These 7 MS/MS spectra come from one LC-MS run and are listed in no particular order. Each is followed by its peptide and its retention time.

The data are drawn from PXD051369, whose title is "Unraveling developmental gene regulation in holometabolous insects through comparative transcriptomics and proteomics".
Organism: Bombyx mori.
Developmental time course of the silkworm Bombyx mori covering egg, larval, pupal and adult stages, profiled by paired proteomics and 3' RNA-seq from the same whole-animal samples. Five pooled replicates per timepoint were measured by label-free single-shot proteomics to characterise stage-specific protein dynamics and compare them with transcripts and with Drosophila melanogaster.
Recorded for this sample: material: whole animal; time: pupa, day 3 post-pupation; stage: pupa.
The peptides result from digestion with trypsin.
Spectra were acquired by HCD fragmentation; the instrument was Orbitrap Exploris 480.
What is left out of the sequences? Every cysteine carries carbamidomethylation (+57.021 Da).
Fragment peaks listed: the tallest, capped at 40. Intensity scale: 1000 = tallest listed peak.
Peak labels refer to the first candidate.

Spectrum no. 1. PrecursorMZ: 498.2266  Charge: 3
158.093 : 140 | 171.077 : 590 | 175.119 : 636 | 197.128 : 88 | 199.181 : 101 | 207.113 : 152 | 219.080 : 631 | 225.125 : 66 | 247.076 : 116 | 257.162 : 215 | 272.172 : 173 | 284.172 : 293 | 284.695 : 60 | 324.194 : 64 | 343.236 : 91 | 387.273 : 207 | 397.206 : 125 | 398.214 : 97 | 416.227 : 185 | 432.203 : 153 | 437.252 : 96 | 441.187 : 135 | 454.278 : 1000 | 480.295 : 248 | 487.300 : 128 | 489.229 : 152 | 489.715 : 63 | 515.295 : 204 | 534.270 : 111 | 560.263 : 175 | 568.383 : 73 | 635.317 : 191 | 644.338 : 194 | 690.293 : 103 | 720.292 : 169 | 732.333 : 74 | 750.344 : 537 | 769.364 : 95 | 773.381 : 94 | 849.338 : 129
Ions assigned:
ion	m/z
y1 +R	175.12
y2 +P	272.17
y3 +C	432.20
y4 +Q	560.26
y5 +C	720.29
y6 +E	849.34
b4	416.23
b5 +V	515.30
b6 +E	644.34
b7 +E	773.38
y1-NH3	158.09
b4-H2O	398.21
a5	487.30
Assignment: RATSVEECQCPR
Posterior probability: 0.99
RT (min): 22.4

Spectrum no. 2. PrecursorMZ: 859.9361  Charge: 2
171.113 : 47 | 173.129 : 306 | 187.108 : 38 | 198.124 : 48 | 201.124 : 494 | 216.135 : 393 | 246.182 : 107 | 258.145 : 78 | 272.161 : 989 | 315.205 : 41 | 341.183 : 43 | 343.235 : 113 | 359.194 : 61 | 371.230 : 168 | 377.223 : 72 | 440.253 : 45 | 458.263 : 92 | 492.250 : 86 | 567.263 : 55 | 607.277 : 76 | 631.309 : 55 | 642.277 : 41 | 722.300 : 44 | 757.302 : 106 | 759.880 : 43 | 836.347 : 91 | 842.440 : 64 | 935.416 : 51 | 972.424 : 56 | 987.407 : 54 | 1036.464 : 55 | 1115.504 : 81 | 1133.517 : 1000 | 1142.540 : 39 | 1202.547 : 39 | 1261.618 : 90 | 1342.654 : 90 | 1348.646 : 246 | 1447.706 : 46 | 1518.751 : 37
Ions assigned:
ion	m/z
y2 +VK	246.18
y3 +M	377.22
y4 +D	492.25
y5 +D	607.28
y6 +D	722.30
y7 +N	836.35
y8 +V	935.42
y9 +T	1036.46
y10 +P	1133.52
y10^2	567.26
y11 +K	1261.62
y11^2	631.31
y12 +S	1348.65
y13 +V	1447.71
y14 +A	1518.75
y14^2	759.88
b2 +SL	201.12
b3 +A	272.16
b4 +V	371.23
b5 +S	458.26
b13	1342.65
y10-H2O	1115.50
b5-H2O	440.25
a2	173.13
a4	343.24
int AV	171.11
int VS	187.11
int SK-H2O	198.12
int SK	216.14
int AVS	258.15
int VSK	315.21
int PTVNDD	642.28
Assignment: SLAVSKPTVNDDDMVK
Posterior probability: 0.99
RT (min): 55.0

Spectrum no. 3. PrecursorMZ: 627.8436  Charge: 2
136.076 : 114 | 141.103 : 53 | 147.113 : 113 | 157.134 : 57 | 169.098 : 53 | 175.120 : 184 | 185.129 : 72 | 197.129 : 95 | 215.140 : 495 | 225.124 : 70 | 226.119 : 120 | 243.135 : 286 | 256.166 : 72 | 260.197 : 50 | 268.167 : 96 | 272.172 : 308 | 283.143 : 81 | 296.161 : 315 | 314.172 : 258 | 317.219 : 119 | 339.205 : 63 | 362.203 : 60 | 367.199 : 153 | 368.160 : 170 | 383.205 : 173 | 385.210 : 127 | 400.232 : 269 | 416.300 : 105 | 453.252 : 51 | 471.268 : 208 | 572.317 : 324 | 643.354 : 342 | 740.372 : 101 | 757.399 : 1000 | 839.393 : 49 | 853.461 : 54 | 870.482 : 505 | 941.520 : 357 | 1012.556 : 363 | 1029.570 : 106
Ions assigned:
ion	m/z
y1 +R	175.12
y3 +PQ	400.23
y4 +A	471.27
y5 +T	572.32
y6 +A	643.35
y7 +N	757.40
y8 +L	870.48
y9 +A	941.52
y10 +A	1012.56
b2 +EL	243.14
b3 +A	314.17
b4 +A	385.21
y3-NH3	383.21
y7-NH3	740.37
y8-NH3	853.46
b2-H2O	225.12
b3-H2O	296.16
b4-H2O	367.20
a2	215.14
int AP-CO	141.10
int LA-CO	157.13
int AP	169.10
int LA	185.13
int PQ	226.12
int LAA	256.17
Assignment: ELAALNATAPQR
Posterior probability: 0.99
RT (min): 56.1

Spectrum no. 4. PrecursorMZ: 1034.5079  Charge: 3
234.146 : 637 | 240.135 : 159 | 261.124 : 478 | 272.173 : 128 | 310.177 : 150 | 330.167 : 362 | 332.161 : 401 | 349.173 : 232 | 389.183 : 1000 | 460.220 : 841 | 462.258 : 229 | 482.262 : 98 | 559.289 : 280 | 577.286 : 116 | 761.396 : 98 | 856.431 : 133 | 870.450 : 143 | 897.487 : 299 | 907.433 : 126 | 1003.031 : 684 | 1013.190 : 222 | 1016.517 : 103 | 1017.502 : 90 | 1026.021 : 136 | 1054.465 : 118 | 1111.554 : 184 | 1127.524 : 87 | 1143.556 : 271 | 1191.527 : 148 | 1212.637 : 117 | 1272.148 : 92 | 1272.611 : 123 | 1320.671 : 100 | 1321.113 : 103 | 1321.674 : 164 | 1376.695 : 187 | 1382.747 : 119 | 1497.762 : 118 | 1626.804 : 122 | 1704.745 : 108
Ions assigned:
ion	m/z
y2 +SK	234.15
y3 +D	349.17
y4 +I	462.26
y5 +D	577.29
y9	1054.47
y10 +H	1191.53
y21^2	1143.56
b2 +[Acetyl]-AF	261.12
b3 +A	332.16
b4 +G	389.18
b5 +A	460.22
b6 +V	559.29
y10-CH4SO	1127.52
y21-CH4SO^2	1111.55
Assignment: [Acetyl]-AFAGAVEKPTVANVGSQLQHM[Oxidation]CGLDIDSK
Posterior probability: 0.99
RT (min): 93.6

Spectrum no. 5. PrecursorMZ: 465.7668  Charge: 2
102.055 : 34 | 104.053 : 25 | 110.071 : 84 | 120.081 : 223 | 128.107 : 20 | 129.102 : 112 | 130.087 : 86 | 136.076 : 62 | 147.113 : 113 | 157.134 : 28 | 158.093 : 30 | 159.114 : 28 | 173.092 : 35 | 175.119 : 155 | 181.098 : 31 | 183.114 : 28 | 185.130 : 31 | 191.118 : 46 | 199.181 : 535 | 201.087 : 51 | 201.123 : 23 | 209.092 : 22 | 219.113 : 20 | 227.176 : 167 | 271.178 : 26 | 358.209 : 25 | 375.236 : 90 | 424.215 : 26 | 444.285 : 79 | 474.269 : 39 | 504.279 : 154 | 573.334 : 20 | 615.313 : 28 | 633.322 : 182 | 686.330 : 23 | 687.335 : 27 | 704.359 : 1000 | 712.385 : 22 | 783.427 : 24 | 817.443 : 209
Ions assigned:
ion	m/z
y1 +R	175.12
y3 +SL	375.24
y4 +E	504.28
y5 +E	633.32
y6 +A	704.36
y7 +L	817.44
b2 +LL	227.18
y1-NH3	158.09
y2-NH3	271.18
y3-NH3	358.21
y5-H2O	615.31
y6-NH3	687.34
a2	199.18
int LA-CO	157.13
int AE-CO	173.09
int SL-H2O	183.11
int LA	185.13
int AE	201.09
int SL	201.12
E immonium	102.06
Assignment: LLAEESLR
Posterior probability: 0.99
RT (min): 52.3

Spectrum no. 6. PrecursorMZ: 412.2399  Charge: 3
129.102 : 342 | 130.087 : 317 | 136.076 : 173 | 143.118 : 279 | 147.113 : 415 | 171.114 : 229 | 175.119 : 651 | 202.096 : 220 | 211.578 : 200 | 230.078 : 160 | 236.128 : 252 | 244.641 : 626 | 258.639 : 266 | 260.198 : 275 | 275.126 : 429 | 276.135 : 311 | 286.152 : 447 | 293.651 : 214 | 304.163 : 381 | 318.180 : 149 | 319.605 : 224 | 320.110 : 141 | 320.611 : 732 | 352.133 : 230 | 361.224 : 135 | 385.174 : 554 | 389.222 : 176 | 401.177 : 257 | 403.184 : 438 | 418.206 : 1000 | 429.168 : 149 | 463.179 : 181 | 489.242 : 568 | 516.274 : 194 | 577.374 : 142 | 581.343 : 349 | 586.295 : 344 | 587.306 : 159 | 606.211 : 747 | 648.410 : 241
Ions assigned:
ion	m/z
y1 +K	147.11
y2 +I	260.20
y5 +GFL	577.37
y6 +A	648.41
b2 +HH	275.13
b3 +Q	403.18
b3^2	202.10
b4 +L	516.27
b4^2	258.64
b5 +A	587.31
y1-H2O	129.10
y1-NH3	130.09
b3-H2O	385.17
int AGF	276.14
int GFL	318.18
int AGFL	389.22
Assignment: HHQLAAGFLIK
Posterior probability: 0.99
RT (min): 56.9

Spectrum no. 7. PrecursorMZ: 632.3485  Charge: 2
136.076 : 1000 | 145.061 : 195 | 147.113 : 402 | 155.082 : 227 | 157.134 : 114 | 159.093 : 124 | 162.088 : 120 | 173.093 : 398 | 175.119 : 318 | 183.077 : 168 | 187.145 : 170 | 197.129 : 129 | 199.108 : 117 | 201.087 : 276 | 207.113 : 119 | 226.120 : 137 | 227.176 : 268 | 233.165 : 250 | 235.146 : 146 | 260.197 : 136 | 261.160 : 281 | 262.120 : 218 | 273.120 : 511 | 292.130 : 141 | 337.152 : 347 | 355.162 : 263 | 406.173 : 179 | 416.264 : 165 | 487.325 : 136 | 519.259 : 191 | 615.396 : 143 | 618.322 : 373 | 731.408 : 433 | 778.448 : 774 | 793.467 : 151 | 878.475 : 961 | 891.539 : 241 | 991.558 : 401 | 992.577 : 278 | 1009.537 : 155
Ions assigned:
ion	m/z
y1 +K	147.11
y2 +L	260.20
y4 +NI	487.33
y6 +YQ	778.45
y7 +I	891.54
y8 +T	992.58
b2 +EA	201.09
b2-H2O	183.08
b4-H2O	355.16
a2	173.09
int YQN	406.17
int IYQN	519.26
Y immonium	136.08
Assignment: EAATIYQNILK
Posterior probability: 0.90
Probably mixed in: SGQIFLSDLQR (2+, m/z 632.34): b2 145.06, y1 175.12, b3 273.12, y3 416.26, y5 618.32, y6 731.41, y7 878.48, y8 991.56
RT (min): 81.0